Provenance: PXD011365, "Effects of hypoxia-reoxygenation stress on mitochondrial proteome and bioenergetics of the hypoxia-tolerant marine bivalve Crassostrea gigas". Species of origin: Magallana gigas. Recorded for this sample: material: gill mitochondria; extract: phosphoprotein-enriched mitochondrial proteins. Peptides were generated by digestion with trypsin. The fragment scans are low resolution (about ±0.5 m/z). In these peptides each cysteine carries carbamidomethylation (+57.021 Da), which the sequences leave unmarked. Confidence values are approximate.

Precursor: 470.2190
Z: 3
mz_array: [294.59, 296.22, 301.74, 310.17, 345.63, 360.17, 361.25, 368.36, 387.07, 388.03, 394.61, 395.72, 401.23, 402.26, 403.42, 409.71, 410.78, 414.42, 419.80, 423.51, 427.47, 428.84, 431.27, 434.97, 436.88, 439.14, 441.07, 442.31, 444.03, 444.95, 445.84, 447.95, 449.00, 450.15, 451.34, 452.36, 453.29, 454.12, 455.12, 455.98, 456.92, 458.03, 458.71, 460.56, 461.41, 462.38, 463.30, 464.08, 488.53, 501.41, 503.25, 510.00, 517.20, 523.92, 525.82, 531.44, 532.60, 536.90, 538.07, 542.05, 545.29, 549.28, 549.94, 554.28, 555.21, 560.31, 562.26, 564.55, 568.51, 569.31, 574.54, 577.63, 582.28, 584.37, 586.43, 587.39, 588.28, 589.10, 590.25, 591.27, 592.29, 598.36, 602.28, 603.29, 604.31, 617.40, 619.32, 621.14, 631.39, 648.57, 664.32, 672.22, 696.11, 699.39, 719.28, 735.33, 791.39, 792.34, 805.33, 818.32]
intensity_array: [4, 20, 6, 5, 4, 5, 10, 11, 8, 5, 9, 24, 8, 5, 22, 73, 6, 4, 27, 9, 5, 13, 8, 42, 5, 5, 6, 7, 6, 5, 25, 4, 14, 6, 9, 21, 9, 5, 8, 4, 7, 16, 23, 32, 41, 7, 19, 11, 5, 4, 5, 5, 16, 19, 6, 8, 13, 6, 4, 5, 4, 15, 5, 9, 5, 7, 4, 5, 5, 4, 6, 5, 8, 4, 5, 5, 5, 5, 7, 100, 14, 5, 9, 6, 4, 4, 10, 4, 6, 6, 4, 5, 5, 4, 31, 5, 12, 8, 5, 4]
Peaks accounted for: y(5)++ 296.22; y(7)++ 403.42; b(8)++ 409.71; y(8)++ 460.56; b(11)-H2O++ 549.28; y(5) 591.27; y(5) iso1 592.29; b(7) 719.28; y(7) 805.33; b(8) 818.32
Candidates:
#1 MDATANDVPEAFK 0.95
Modifications: none | Calculated mass: 1407.6340 Da | Intensity explained: 29% | Cleavages seen: 4 of 12 | Neutral mass: 1407.635 Da | Order not fixed by the main ion series: M1-A5, P9-K13